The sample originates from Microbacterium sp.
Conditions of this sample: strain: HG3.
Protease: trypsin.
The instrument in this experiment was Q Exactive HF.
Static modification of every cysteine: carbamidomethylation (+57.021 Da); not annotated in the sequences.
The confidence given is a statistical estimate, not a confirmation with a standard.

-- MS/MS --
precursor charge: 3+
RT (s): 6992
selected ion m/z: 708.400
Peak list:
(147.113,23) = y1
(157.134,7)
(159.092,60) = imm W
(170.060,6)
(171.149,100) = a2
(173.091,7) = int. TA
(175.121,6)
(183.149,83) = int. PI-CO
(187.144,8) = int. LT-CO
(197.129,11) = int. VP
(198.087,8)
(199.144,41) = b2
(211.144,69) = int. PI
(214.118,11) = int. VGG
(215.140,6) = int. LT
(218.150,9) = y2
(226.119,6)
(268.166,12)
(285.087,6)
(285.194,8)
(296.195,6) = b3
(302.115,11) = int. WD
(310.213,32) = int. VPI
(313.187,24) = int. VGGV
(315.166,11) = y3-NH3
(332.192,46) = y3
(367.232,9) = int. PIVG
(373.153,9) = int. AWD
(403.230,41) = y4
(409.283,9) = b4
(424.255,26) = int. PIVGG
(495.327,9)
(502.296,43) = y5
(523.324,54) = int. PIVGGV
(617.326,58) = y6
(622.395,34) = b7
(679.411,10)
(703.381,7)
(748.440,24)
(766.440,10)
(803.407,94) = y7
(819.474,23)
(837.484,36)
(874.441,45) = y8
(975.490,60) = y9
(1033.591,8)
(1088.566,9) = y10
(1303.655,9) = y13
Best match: VVPIVGGVVGSALTAWDVANAK - confident
PTMs: none
Molecular formula: C97H159N25O28
Measured neutral mass: 2122.178 Da